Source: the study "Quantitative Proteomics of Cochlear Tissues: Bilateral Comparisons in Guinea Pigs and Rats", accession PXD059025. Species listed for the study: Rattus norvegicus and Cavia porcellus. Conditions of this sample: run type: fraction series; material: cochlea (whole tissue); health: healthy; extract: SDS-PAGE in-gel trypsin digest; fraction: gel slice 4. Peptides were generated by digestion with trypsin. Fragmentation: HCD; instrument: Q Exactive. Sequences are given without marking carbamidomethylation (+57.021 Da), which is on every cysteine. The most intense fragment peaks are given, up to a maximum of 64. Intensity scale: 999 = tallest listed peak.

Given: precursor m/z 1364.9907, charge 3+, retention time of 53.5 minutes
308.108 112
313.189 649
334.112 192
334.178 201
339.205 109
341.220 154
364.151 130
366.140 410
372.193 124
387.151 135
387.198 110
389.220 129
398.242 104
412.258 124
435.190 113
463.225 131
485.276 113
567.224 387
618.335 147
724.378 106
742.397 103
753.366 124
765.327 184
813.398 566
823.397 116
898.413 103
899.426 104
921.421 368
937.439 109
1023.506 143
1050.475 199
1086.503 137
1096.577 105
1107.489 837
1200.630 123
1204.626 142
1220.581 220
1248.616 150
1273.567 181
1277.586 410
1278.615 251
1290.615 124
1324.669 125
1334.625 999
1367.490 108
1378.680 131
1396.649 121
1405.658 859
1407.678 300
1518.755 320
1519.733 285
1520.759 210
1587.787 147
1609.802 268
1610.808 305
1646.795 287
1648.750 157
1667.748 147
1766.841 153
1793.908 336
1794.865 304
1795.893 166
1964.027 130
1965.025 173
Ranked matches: {"VYAEADSQENADSLAHEVSLAVFQLAGGIGERPTPSFCG": "90%"}
Mods: only the fixed ones | Elemental formula: C177H270N48O62S | Calculated monoisotopic mass: 4091.9171 Da | Precursor error: +8.1 ppm | Bonds covered: 13 of 38 | Source protein: Phosphoacetylglucosamine mutase (PGM3, A0A286XR47) | Position in protein: 506-544 | Measured neutral mass: 4091.950 Da
Fragment annotation: 313.189 (int(QLA)), 334.178 (b3), 364.151 (int(YAE)), 387.151 (int(AEAD)), 389.220 (int(FQL)), 435.190 (int(YAEA)), 463.225 (b4), 567.224 (y5), 765.327 (y7), 921.421 (y8), 1050.475 (y9), 1107.489 (y10), 1220.581 (y11), 1277.586 (y12), 1334.625 (y13), 1405.658 (y14), 1518.755 (y15), 1646.795 (y16)